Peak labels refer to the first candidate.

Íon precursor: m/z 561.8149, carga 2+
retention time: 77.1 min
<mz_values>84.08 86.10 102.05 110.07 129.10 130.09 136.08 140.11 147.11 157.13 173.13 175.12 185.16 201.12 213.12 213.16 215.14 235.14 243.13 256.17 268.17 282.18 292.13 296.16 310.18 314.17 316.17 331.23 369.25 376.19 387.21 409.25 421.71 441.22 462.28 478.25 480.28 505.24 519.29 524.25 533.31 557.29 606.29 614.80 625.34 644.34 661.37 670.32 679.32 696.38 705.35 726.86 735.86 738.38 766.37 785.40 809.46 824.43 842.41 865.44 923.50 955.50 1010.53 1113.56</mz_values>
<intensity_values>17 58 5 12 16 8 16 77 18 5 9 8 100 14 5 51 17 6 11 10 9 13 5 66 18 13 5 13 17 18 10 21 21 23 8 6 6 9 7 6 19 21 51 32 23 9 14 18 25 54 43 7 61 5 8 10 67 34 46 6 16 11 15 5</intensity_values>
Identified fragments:
- y1, 147.11
- y2, 310.18
- y3, 441.22
- y4, 625.34
- y5, 696.38
- y6, 809.46
- b2, 314.17
- y1-H2O, 129.10
- y1-NH3, 130.09
- b2-H2O, 296.16
- b3-H2O, 409.25
- b4-H2O, 480.28
- a1, 102.05
- internal-K[Propionyl]LA, 369.25
- internal-AK[Propionyl]M, 387.21
- imm(K-NH3), 84.08
- imm(L/I), 86.10
- imm(Y), 136.08
Interpretation: EK[Propionyl]LAK[Propionyl]MYK
Probability correct: 0.90
Formula: C52H87N11O14S
Error: -0.2 ppm
Backbone bonds with an ion: 6 of 7
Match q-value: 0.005
Protein match: Small ribosomal subunit protein eS24 (RPS24, P62847)
Location: 42-49
Species: Homo sapiens
Measured neutral mass: 1121.615 Da

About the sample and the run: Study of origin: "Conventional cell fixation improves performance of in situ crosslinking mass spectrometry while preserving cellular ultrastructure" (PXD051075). Species listed for the study: Escherichia coli and Homo sapiens. Sample conditions: strain: A549; material: cells; treatment: 4% formaldehyde fixation; dose: 1 mM labeling reagent; time: 30 min labeling; medium: Ham's F-12K with 10% FBS. Digestion was done with trypsin. These are HCD spectra acquired on Orbitrap Eclipse.